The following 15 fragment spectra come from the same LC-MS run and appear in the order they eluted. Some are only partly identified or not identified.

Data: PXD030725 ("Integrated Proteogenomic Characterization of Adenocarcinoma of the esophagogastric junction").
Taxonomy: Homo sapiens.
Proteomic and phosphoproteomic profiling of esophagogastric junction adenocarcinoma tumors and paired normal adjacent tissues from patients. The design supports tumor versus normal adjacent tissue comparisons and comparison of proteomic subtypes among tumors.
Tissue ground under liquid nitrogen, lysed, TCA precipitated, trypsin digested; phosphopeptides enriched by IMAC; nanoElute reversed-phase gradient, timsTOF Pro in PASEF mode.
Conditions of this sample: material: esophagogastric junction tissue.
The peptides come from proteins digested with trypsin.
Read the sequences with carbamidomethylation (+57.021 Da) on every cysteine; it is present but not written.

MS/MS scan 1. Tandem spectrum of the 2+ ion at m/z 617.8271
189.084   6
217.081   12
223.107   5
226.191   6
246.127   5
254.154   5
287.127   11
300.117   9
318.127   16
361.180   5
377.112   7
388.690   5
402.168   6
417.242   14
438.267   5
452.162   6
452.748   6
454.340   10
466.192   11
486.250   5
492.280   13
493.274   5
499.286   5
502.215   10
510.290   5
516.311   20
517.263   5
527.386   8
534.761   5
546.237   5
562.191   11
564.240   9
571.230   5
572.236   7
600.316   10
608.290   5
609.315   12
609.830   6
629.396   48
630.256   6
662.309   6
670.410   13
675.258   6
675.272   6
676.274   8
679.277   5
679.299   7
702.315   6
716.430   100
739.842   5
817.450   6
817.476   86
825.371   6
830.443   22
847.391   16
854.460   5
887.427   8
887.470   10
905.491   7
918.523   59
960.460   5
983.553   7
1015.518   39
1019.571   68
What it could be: no reliable match

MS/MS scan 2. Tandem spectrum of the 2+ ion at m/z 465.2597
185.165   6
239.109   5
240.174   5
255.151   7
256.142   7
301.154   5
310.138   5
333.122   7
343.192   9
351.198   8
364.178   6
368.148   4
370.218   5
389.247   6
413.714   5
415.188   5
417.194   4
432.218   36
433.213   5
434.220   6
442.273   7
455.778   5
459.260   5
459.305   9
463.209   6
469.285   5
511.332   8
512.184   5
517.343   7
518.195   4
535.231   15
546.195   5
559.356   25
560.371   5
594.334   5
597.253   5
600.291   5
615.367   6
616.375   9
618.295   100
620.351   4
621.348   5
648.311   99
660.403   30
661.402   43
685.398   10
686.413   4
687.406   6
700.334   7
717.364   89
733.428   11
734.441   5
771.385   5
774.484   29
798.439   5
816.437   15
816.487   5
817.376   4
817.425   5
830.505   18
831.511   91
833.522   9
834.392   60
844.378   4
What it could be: {"LVVWAADR": "more likely than not"}
Peak annotations: a2 185.165; y4-NH3 415.188; y4 432.218; y5-H2O 600.291; y5 618.295; y6-NH3 700.334; y6 717.364; y7-H2O 798.439; y7 816.437

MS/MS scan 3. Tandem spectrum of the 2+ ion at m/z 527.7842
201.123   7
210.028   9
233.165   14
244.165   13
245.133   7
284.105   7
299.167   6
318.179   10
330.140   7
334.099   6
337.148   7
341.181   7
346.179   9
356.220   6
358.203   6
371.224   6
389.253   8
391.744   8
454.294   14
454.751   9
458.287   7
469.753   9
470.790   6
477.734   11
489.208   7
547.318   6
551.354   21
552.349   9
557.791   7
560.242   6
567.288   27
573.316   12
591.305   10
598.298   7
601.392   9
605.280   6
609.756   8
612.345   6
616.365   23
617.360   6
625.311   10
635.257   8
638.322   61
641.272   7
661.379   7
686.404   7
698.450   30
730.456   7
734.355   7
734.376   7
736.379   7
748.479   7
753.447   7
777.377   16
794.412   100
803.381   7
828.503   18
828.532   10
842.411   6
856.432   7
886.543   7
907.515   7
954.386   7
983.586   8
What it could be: {"FLGVYDKGR": "about even"}
Peak annotations: a2 233.165; b3 318.179; y5 638.322; y7-NH3 777.377; y7 794.412; y8 907.515

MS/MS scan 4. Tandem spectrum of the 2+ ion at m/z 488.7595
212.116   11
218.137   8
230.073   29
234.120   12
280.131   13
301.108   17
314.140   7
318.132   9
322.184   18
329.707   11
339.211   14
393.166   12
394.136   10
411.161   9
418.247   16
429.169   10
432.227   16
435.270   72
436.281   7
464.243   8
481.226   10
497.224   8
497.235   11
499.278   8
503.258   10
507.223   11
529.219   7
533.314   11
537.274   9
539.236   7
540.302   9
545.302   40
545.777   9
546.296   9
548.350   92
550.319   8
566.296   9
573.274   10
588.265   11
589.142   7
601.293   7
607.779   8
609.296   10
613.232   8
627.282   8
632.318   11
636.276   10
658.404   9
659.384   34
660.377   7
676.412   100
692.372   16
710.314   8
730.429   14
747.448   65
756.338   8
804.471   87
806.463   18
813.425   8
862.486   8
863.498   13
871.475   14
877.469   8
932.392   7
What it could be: none found

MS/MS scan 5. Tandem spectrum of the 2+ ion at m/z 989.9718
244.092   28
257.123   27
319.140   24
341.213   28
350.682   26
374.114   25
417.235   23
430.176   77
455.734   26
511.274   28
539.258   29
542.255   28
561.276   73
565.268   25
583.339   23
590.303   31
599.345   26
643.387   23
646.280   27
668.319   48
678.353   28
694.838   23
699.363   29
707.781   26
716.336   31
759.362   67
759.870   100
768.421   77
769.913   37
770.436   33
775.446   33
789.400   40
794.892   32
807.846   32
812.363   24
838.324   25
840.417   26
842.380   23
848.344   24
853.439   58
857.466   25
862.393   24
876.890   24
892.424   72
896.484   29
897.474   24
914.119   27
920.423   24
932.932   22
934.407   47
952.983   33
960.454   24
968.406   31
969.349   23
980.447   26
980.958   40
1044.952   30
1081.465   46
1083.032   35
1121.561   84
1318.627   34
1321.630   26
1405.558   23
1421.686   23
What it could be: unidentified

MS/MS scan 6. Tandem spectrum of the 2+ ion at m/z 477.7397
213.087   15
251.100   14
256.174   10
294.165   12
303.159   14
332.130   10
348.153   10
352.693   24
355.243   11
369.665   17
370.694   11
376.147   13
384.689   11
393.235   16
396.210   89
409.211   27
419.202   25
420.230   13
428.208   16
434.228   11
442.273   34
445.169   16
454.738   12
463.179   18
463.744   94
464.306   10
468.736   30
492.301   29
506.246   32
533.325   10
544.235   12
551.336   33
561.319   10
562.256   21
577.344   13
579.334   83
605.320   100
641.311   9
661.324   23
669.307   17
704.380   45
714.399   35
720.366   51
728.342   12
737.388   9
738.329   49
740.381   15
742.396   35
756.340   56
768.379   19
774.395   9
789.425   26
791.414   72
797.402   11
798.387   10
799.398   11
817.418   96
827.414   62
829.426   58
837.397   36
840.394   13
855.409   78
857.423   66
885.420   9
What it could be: not identified

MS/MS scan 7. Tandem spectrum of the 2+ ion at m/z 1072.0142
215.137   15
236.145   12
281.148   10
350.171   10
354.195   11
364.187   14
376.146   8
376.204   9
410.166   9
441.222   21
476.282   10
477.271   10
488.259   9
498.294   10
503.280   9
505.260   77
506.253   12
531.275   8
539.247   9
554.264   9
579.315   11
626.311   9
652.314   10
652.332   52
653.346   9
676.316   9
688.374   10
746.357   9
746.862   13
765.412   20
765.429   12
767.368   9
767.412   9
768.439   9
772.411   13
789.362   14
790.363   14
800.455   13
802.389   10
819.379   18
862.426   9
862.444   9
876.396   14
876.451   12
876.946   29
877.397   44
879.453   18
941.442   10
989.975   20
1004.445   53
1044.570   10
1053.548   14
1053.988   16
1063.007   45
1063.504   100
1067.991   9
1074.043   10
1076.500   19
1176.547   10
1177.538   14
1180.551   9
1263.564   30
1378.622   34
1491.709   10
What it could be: unknown
Several fragments fit a peptide of similar m/z: YVELFLNSTAGASGGAYEHR [z=2] - y3 441.222; b5 652.332; y7 789.362; y8 876.396; y12 1176.547; y13 1263.564

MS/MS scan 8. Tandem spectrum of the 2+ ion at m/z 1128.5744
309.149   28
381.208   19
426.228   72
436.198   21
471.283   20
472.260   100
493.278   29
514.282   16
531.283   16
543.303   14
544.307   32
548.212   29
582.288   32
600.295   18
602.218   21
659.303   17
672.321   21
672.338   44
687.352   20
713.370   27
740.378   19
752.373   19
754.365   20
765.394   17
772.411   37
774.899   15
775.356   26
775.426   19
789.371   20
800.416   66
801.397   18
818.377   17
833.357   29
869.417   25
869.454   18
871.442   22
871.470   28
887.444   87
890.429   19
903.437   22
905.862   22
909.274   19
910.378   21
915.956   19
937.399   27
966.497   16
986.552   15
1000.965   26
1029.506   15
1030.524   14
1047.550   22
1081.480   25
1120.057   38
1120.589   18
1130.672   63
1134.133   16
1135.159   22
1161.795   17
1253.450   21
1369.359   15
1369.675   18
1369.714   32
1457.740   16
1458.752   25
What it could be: no reliable match

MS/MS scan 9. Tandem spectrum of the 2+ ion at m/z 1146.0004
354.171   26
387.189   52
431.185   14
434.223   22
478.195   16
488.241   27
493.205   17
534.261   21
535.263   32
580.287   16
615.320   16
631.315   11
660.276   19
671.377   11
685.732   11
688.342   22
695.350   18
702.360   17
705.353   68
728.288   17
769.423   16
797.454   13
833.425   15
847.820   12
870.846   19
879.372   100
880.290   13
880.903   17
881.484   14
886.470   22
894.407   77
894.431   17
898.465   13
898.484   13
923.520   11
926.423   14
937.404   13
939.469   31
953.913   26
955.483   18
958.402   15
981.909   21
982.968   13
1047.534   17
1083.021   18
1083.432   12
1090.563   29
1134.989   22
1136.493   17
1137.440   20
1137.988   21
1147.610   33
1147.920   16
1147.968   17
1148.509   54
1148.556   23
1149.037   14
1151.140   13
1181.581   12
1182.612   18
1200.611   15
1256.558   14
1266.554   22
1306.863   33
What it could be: no peptide assigned

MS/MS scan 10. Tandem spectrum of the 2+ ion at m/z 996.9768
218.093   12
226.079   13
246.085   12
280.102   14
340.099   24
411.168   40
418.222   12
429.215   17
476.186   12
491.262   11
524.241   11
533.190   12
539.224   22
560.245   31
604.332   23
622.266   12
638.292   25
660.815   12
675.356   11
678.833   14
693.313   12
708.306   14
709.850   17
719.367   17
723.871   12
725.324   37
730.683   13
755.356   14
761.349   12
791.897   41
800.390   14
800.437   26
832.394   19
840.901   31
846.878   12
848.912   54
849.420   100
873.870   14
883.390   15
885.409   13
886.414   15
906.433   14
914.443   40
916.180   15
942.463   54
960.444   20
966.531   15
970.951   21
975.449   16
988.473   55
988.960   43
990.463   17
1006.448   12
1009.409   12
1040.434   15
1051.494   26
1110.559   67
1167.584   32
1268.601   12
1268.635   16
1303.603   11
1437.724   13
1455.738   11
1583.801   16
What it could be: no reliable match

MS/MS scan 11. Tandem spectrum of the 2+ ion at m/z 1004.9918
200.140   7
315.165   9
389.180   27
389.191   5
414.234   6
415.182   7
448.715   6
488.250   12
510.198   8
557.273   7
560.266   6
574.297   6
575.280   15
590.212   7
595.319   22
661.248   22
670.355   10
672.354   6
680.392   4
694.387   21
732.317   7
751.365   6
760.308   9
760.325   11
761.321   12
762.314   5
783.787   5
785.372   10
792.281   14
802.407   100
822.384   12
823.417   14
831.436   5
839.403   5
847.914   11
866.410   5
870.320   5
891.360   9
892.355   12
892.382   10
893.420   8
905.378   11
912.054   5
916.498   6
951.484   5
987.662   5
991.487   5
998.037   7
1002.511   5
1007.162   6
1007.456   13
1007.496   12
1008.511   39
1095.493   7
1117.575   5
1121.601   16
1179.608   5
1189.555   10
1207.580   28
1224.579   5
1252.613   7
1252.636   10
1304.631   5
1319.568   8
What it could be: unassigned

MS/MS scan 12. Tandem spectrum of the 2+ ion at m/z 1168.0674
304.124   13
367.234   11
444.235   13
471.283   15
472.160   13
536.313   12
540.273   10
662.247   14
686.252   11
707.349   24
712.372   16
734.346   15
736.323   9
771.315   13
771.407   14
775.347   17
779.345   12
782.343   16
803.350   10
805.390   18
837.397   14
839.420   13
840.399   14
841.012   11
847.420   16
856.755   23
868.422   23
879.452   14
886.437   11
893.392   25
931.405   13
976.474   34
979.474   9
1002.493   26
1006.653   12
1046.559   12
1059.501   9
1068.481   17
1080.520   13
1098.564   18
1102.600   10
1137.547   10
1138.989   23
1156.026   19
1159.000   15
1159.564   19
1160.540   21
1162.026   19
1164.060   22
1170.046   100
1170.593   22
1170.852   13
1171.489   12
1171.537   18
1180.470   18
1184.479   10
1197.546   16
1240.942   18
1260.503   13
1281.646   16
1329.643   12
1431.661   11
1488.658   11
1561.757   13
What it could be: no peptide assigned

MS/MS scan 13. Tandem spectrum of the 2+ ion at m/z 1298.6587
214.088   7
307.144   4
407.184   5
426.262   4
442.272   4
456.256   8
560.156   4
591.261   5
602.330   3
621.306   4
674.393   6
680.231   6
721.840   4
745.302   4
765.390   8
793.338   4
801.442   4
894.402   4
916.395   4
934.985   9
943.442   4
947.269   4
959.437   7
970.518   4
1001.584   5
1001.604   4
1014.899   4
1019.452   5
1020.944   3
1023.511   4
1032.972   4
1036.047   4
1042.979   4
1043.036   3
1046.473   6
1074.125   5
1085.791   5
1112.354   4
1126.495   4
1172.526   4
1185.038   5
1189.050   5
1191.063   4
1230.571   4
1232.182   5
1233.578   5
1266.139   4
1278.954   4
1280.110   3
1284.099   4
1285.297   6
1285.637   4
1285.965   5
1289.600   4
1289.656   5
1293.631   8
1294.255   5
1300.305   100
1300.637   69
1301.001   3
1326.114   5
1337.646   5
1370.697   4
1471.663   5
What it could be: none found

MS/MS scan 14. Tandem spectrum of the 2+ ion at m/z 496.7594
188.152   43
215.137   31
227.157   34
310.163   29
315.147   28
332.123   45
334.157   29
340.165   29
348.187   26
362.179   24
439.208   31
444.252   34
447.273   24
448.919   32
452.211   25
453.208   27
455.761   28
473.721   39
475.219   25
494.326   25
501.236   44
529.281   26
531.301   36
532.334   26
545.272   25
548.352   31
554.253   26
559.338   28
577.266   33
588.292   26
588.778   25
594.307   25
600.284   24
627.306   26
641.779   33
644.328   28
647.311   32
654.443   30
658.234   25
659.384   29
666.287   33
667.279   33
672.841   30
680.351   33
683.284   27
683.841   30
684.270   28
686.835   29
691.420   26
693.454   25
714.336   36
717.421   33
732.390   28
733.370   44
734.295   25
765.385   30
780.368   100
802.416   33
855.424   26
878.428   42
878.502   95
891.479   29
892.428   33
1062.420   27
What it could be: not identified

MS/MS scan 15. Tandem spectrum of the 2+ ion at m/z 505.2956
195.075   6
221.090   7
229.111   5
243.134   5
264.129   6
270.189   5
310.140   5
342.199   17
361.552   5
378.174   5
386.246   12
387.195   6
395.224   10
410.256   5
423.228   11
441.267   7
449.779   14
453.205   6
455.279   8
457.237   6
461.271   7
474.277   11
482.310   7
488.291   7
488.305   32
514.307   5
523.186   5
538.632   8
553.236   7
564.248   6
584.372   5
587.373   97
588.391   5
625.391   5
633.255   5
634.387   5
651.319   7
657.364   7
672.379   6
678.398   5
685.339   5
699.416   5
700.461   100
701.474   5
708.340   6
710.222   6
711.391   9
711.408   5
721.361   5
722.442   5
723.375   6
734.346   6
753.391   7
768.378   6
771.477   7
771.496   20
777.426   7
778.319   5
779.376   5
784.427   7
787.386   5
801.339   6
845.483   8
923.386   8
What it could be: no peptide assigned